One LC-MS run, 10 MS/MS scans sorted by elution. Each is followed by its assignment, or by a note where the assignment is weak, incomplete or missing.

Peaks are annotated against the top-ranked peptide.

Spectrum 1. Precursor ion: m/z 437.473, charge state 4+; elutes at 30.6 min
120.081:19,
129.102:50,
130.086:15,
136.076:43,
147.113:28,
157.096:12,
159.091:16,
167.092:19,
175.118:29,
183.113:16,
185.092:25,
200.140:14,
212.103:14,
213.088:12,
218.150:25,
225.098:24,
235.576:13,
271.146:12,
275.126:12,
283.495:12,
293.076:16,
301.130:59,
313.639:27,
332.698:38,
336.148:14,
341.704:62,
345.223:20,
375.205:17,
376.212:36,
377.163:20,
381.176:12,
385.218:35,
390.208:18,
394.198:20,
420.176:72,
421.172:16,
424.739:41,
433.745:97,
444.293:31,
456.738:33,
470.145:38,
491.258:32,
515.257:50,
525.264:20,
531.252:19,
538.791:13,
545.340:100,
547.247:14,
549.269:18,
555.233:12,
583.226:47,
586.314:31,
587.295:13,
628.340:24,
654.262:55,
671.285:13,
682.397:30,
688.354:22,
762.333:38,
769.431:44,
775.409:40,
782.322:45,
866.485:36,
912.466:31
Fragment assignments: y1 +R 175.12 | y3 +VA 345.22 | y4 +V 444.29 | y5 +T 545.34 | y6 +H 682.40 | y6++ 341.70 | y7 +S 769.43 | y7++ 385.22 | y8 +P 866.49 | y8++ 433.75 | b3 +DC[Carbamidomethyl]H[Carbamidomethyl] 470.15 | b3++ 235.58 | b4 +L 583.23 | b5 +A 654.26 | b6 +Q 782.32 | y6-H2O++ 332.70 | y7-H2O++ 376.21 | y8-H2O++ 424.74 | y10-NH3++ 538.79 | a4 555.23 | PS-CO internal 157.10 | PS internal 185.09 | SH internal 225.10
Possible identities:
#1 DC[Carbamidomethyl]H[Carbamidomethyl]LAQVPSHTVVAR 0.45
#2 [Carbamidomethyl]-DC[Carbamidomethyl]HLAQVPSHTVVAR 0.25
#3 something else 0.30
The site of the modification is ambiguous.

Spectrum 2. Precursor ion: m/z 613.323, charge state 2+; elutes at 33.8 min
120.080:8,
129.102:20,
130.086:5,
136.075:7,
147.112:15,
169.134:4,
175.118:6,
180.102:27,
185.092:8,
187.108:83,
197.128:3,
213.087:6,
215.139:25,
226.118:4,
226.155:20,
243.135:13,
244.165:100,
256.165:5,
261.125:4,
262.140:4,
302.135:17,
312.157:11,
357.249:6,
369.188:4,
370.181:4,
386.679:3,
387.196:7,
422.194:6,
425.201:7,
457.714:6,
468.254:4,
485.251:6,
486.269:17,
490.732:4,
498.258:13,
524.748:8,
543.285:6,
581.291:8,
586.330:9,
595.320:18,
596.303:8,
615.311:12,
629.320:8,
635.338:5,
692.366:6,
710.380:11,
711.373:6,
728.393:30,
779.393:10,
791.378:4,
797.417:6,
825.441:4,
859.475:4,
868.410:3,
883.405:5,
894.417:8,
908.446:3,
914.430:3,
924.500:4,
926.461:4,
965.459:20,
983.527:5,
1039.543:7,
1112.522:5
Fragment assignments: y2 +PA 187.11 | y3 +D 302.14 | y5 +PV 498.26 | y10 983.53 | b2 +IE 243.14 | b6 629.32 | b7 +V 728.39 | b8 +P 825.44 | b9 +V 924.50 | b10 +D 1039.54 | b7-H2O 710.38 | b7-NH3 711.37 | a2 215.14 | PVD internal 312.16 | GSNK internal 387.20
Possible identities:
#1 IEGSNKVPVDPA 0.99
PTMs: none
Elemental formula: C53H88N14O19
Intensity explained: 34%
Residues whose order the peaks leave open: I1-E2, G3-K6, P11-A12

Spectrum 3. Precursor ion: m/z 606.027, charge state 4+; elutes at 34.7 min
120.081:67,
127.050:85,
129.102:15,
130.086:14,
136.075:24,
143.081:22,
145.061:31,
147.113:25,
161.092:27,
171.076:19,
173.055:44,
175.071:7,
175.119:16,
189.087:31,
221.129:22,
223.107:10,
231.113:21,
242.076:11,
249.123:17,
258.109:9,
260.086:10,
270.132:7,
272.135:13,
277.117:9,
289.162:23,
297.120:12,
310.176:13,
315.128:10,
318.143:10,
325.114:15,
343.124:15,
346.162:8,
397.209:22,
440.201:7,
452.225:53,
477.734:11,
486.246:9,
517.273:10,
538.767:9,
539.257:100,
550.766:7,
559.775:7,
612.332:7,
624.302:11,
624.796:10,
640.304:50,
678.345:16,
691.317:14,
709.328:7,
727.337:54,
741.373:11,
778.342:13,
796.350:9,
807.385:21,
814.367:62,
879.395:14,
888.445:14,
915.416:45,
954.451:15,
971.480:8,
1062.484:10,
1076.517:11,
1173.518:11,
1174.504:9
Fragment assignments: y1 +K 147.11 | y2 +Y 310.18 | y3 +S 397.21 | y5 +SK 612.33 | y6 +E 741.37 | y7 +F 888.45 | y9 +ST 1076.52 | y9++ 538.77 | y11++ +GD 624.80 | b2 +Q[Deamidated]F 277.12 | b10 1173.52 | y1-H2O 129.10 | y1-NH3 130.09 | y8-H2O 971.48 | y8-H2O++ 486.25 | y10-NH3 1174.50 | a2 249.12 | GDS-H2O internal 242.08 | GDS internal 260.09 | imm. F 120.08 | imm. Y 136.08
Possible identities:
#1 Q[Deamidated]FTSSTSYNRGDSTFESKSYK 0.80
#2 QFTSSTSYN[Deamidated]RGDSTFESKSYK 0.05
The site of the modification is ambiguous.

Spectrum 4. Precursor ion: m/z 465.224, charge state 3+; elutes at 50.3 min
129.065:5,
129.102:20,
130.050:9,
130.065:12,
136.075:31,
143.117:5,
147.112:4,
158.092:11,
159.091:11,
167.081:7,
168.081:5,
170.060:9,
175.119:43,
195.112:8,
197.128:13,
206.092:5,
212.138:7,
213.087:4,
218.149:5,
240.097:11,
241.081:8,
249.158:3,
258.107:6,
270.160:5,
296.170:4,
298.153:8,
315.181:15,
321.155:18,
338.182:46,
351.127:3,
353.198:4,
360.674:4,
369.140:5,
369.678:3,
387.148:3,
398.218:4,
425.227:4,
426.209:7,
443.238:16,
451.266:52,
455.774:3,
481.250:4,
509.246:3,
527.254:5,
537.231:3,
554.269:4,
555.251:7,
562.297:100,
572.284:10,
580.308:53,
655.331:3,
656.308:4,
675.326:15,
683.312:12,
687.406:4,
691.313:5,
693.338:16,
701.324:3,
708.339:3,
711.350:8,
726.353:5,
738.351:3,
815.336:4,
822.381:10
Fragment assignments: y1 +R 175.12 | y2 +Y 338.18 | y3 +L 451.27 | y4 +E[Dehydrated] 562.30 | y5 +M 693.34 | y6 +E 822.38 | b2 +KW 315.18 | b2++ 158.09 | b3 +Q 443.24 | b4 +E 572.28 | b5 +E 701.32 | y2-NH3 321.16 | y5-H2O 675.33 | b2-NH3 298.15 | b3-H2O 425.23 | b3-NH3 426.21 | b4-H2O 554.27 | b4-NH3 555.25 | b5-H2O 683.31 | b6-NH3 815.34 | QE-H2O internal 240.10 | QE internal 258.11 | QEE-H2O internal 369.14 | QEE internal 387.15 | imm. Y 136.08 | imm. W 159.09
Possible identities:
#1 KWQEEME[Dehydrated]LYR 0.55
#2 KWQEE[Dehydrated]MELYR 0.30
#3 something else 0.15
The site of the modification is ambiguous.

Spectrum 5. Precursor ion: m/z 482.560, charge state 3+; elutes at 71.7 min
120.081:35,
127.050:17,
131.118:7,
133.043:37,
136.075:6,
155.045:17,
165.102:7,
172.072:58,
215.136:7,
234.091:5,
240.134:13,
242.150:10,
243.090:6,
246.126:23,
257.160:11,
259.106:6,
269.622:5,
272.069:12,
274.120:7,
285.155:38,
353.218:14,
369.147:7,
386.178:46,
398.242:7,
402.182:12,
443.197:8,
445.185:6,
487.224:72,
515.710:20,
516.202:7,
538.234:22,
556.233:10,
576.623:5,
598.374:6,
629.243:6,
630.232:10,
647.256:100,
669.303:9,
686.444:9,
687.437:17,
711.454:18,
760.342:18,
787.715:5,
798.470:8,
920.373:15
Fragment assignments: y4 386.18 | y5 +T 487.22 | y6 +C[Carbamidomethyl] 647.26 | y7 +I 760.34 | y8 +C[Carbamidomethyl] 920.37 | b2 +GN 172.07 | b3 +L 285.16 | b4 +L 398.24 | y6-H2O 629.24 | y6-NH3 630.23 | y9-H2O++ 515.71 | y9-NH3++ 516.20 | b2-NH3 155.05 | b6-NH3 669.30 | a3 257.16 | LQ internal 242.15 | C[Carbamidomethyl]I-CO internal 246.13 | C[Carbamidomethyl]I internal 274.12 | LQC[Carbamidomethyl] internal 402.18 | imm. C(cam) 133.04
Possible identities:
#1 GNLLQC[Carbamidomethyl]IC[Carbamidomethyl]TGN[Ammonia-loss]GR 0.70
#2 something else 0.30

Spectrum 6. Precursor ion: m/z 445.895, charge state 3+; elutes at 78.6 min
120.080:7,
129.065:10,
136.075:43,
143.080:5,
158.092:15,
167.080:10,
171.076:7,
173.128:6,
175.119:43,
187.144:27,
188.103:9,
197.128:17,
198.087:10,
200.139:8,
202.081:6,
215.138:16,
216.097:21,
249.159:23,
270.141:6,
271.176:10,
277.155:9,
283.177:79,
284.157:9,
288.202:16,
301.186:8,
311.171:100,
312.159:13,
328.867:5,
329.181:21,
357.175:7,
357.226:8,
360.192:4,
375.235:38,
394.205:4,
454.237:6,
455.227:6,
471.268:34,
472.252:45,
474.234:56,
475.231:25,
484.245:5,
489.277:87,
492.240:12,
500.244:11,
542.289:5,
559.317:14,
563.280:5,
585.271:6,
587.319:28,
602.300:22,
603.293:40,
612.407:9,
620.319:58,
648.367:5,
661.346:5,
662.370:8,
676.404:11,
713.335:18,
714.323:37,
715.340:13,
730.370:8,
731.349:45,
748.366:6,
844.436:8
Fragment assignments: y1 +R 175.12 | y2 +L 288.20 | y3 +S 375.24 | y4 +N 489.28 | y5 +M 620.32 | y6 +Q[Ammonia-loss] 731.35 | y7 +L 844.44 | b2 +NT 216.10 | b3 +L 329.18 | b4 +Y 492.24 | y1-NH3 158.09 | y2-NH3 271.18 | y3-H2O 357.23 | y4-H2O 471.27 | y4-NH3 472.25 | y5-NH3 603.29 | y6-H2O 713.34 | y6-NH3 714.32 | y6-H2O++ 357.18 | b2-H2O 198.09 | b3-H2O 311.17 | b3-NH3 312.16 | b4-H2O 474.23 | b5-H2O 587.32 | a2 188.10 | a3 301.19 | TL-CO internal 187.14 | TL-H2O internal 197.13 | NS internal 202.08 | TL internal 215.14 | LY-CO internal 249.16 | LY internal 277.16 | imm. Y 136.08
Possible identities:
#1 NTLYLQ[Ammonia-loss]MNSLR 0.50
#2 NTLYLQMN[Ammonia-loss]SLR 0.20
#3 something else 0.30
The site of the modification is ambiguous.

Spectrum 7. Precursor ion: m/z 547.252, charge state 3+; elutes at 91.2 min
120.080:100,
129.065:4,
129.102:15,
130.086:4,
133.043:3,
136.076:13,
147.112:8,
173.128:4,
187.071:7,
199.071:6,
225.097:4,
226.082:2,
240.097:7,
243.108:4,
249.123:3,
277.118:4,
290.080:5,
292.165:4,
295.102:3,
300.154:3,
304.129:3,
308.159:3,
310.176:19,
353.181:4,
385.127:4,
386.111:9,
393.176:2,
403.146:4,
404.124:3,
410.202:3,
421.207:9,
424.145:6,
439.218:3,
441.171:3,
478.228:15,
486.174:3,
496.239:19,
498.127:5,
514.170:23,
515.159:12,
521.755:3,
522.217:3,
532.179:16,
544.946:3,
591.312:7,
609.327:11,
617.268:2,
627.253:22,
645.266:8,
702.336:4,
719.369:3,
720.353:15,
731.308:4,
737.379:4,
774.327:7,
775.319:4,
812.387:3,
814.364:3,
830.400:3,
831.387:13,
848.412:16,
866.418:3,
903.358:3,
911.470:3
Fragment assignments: y1 +K 147.11 | y2 +Y 310.18 | y3 +E 439.22 | y4 +G 496.24 | y5 +L 609.33 | y6 +Q 737.38 | y7 +E[Dehydrated] 848.41 | b2 +QN 243.11 | b4 +C[Carbamidomethyl]E 532.18 | b5 +L 645.27 | b7 +FE[Dehydrated] 903.36 | y1-H2O 129.10 | y1-NH3 130.09 | y2-H2O 292.17 | y3-H2O 421.21 | y4-H2O 478.23 | y5-H2O 591.31 | y6-H2O 719.37 | y6-NH3 720.35 | y7-H2O 830.40 | y7-NH3 831.39 | b2-H2O 225.10 | b2-NH3 226.08 | b3-H2O 385.13 | b3-NH3 386.11 | b4-H2O 514.17 | b4-NH3 515.16 | b5-H2O 627.25 | b6-H2O 774.33 | a5 617.27 | GE internal 187.07 | E[Dehydrated]Q internal 240.10 | C[Carbamidomethyl]E internal 290.08 | LGE internal 300.15 | E[Dehydrated]QL internal 353.18 | NC[Carbamidomethyl]E internal 404.12 | E[Dehydrated]QLG internal 410.20 | imm. F 120.08 | imm. C(cam) 133.04 | imm. Y 136.08
Possible identities:
#1 QNC[Carbamidomethyl]ELFE[Dehydrated]QLGEYK 0.90
PTMs: carbamidomethylation on C3 and dehydration on E7
Elemental formula: C72H106N18O24S
Intensity explained: 84%
Residues whose order the peaks leave open: Q1-N2, C3-E4

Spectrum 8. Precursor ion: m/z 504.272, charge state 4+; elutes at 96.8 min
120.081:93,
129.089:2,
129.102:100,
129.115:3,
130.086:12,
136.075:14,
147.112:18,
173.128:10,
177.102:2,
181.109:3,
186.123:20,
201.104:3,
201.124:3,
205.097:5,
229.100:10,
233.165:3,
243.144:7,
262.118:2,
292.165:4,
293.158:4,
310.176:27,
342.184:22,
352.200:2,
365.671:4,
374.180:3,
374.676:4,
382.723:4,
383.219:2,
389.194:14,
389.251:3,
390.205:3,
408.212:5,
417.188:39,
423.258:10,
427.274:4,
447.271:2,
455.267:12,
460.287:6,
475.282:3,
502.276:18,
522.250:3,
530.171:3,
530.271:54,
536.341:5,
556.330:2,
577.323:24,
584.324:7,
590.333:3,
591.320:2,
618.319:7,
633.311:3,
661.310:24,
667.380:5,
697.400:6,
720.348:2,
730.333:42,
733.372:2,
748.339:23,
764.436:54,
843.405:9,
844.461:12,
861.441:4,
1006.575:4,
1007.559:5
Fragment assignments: y1 +K 147.11 | y2 +Y 310.18 | y3 +I 423.26 | y4 +I 536.34 | y5 +M 667.38 | y6 +P 764.44 | y6++ 382.72 | y8++ +GK 475.28 | y9 +G 1006.58 | y10++ +F 577.32 | b4 417.19 | b5 +L 530.27 | b6 +M 661.31 | b7 +S 748.34 | b7++ 374.68 | y1-H2O 129.10 | y1-NH3 130.09 | y2-H2O 292.17 | b3-H2O 262.12 | b7-H2O 730.33 | b7-H2O++ 365.67 | b8-H2O 843.41 | a4 389.19 | a5 502.28 | a7 720.35 | SL-CO internal 173.13 | FG-CO internal 177.10 | GK internal 186.12 | PM-CO internal 201.10 | SL internal 201.12 | FG internal 205.10 | PM internal 229.10 | GGK internal 243.14 | PMI internal 342.18 | PMII internal 455.27 | imm. F 120.08 | imm. Y 136.08
Possible identities:
#1 [Glu->pyro-Glu]-EPAHLMSLFGGKPMIIYK 0.75
#2 something else 0.25

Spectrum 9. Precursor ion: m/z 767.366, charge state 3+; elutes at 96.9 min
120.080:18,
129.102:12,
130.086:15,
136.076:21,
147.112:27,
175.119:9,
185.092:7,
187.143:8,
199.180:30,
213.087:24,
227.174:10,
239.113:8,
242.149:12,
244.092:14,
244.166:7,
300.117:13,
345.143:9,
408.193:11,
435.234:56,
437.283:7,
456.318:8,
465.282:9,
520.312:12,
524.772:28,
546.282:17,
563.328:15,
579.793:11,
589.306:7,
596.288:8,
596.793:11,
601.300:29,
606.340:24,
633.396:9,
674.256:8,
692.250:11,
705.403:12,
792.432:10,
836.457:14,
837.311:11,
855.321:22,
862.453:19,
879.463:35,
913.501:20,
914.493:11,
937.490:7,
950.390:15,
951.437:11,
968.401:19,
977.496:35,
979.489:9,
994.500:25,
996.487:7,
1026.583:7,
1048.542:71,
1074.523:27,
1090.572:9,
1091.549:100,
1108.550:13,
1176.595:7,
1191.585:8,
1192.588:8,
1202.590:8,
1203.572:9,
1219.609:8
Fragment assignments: y1 +R 175.12 | y3 +PY 435.23 | y4 +K[Carbamyl] 606.34 | y5 +V 705.40 | y6 +S 792.43 | y7 +S 879.46 | y8 +D 994.50 | y9 +P 1091.55 | y9++ 546.28 | y10 +Q 1219.61 | b3 +GGE 244.09 | b4 +T 345.14 | b7 +SEM 692.25 | b8 +Y 855.32 | b9 +L 968.40 | y4-NH3 589.31 | y7-NH3 862.45 | y9-NH3 1074.52 | y10-NH3 1202.59 | y10-H2O++ 601.30 | b7-H2O 674.26 | b8-H2O 837.31 | b9-H2O 950.39 | PD-CO internal 185.09 | LI-CO internal 199.18 | PD internal 213.09 | LI internal 227.17 | IQ internal 242.15 | PDS internal 300.12 | MYL internal 408.19 | imm. Y 136.08
Possible identities:
#1 GGETSEMYLIQPDSSVK[Carbamyl]PYR 0.90
PTMs: carbamylation on K17
Elemental formula: C99H154N26O35S
Intensity explained: 57%
Residues whose order the peaks leave open: G1-E3, S5-M7, P18-Y19

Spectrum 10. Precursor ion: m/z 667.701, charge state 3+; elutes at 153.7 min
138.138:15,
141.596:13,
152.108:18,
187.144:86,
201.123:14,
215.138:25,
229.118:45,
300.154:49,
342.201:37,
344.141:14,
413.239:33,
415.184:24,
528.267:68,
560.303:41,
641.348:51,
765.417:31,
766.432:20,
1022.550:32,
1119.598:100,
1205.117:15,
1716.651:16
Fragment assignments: y3++ +LLK 187.14 | y6 +NYD 765.42 | y9 +GSI 1022.55 | y10 +P 1119.60 | y10++ 560.30 | b2 +LD 229.12 | b3 +L 342.20 | b6 +IDA 641.35 | a2 201.12 | IDA internal 300.15 | LIDA internal 413.24
Possible identities:
#1 LDLIDAIQPGSINYDLLK 0.90
PTMs: none
Elemental formula: C91H149N21O29
Intensity explained: 69%
Residues whose order the peaks leave open: L1-D2, I4-A6, I7-Q8, G10-I12, N13-D15, L16-K18

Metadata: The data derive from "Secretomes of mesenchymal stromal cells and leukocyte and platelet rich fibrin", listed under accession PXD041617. The sample originates from Homo sapiens. The sample: material: L-PRF conditioned medium; extract: conditioned medium, 3 kDa ultrafiltration. Proteolytic enzyme: trypsin. The peptide ions were fragmented by HCD; the mass spectrometer was LTQ Orbitrap Elite.